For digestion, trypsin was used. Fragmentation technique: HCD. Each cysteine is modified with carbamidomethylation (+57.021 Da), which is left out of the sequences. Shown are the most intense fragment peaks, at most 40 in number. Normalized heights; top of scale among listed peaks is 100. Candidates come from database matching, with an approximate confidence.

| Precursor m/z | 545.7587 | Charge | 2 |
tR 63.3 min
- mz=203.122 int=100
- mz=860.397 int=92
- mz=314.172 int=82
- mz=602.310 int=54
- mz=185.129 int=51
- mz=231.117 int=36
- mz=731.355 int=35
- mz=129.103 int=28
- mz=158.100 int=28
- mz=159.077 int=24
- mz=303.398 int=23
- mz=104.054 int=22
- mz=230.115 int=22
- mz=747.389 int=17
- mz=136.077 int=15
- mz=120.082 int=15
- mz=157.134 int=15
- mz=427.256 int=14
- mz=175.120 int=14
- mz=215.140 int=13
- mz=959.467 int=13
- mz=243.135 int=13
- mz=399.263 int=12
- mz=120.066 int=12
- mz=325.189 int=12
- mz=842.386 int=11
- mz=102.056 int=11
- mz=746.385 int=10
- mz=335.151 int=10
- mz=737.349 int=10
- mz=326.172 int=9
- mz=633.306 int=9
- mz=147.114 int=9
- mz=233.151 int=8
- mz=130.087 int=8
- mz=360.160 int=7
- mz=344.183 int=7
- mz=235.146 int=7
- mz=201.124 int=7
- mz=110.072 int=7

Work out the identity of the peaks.
y1+ +R: 175.120
y2+ +C: 335.151
y5+ +GPI: 602.310
y6+ +E: 731.355
y7+ +E: 860.397
y8+ +V: 959.467
b2+ +MV: 231.117
b3+ +E: 360.160
y7-H2O+: 842.386
a2+: 203.122
immonium E: 102.056
immonium M: 104.054

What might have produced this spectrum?
MVEEGPICR (confidence 99%)

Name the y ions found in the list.
y1, y2, y5, y6, y7 and y8.

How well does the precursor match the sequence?
Calculation gives m/z 545.7546, hence an error of +7.5 ppm.